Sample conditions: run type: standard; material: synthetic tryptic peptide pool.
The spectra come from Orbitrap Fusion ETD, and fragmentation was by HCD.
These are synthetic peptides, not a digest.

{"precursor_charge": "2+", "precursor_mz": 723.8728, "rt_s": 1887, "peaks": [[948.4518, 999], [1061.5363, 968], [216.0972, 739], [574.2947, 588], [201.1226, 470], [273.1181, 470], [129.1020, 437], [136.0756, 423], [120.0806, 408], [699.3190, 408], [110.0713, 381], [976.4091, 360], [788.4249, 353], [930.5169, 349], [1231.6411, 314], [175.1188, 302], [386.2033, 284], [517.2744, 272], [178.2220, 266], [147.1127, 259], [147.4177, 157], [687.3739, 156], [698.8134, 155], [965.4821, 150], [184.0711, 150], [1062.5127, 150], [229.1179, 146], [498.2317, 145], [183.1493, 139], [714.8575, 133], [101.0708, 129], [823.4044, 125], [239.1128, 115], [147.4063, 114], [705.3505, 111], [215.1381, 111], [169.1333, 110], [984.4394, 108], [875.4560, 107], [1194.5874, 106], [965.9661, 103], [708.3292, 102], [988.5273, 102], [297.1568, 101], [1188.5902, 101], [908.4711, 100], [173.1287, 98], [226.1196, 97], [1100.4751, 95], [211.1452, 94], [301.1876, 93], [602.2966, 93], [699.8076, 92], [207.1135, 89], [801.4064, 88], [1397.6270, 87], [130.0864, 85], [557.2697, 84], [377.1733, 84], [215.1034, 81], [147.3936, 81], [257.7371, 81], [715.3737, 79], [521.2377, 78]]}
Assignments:
m/z 517.2744: y5
m/z 574.2947: y6 +G
m/z 687.3739: y7 +I
m/z 788.4249: y8 +T
m/z 948.4518: y9 +C(cam)
m/z 1061.5363: y10 +I
m/z 1231.6411: y12 +GI
m/z 216.0972: b2 +NT
m/z 273.1181: b3 +G
m/z 386.2033: b4 +I
m/z 557.2697: y6-NH3
m/z 714.8575: p-H2O^2+
m/z 226.1196: GPA internal
Peptide matches: {"NTGIIC(cam)TIGPASRS": 0.99}
PTMs: carbamidomethylation on C6
Share of listed intensity explained: 39%
Bond coverage: 8 of 13
Observed mass: 1445.731 Da
Residues whose order the peaks leave open: N1-T2, P10-S14